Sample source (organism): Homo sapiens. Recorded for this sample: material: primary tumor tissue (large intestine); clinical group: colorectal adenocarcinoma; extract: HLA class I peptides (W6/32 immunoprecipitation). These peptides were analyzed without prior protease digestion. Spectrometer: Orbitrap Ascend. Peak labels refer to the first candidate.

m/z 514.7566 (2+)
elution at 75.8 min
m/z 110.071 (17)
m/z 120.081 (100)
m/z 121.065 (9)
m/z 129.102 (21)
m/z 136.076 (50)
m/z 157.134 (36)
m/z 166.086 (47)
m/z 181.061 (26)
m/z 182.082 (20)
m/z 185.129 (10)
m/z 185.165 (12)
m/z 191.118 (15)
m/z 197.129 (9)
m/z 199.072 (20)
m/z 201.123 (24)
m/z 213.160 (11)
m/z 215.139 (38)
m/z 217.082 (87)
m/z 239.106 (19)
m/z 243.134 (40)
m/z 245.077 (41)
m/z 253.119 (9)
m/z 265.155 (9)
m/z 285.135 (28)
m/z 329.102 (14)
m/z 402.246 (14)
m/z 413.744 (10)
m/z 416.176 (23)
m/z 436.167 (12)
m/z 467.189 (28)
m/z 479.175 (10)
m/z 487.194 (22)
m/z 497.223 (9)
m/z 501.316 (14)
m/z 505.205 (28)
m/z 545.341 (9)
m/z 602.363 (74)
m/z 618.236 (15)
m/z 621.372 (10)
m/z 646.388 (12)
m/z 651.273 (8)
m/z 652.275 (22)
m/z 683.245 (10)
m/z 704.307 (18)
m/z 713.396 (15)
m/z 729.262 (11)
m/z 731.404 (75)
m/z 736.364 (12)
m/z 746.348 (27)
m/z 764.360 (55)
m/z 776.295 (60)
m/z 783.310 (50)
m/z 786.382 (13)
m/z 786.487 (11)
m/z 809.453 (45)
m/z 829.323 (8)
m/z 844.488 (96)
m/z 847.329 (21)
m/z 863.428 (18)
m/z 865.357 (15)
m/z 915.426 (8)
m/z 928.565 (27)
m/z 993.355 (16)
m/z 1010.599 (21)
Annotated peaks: 110.07: H immonium; 120.08: F immonium; 166.09: y1; 265.16: y2; 467.19: b4; 651.27: b6; 736.36: a7; 746.35: b7-H2O; 764.36: b7; 863.43: b8
Match: EEHAPSIVF
Est. probability: 0.99
Modifications: none | Formula: C47H69N11O15 | Precursor error: +1.2 ppm | Explained intensity: 19% | Bonds covered: 4 of 8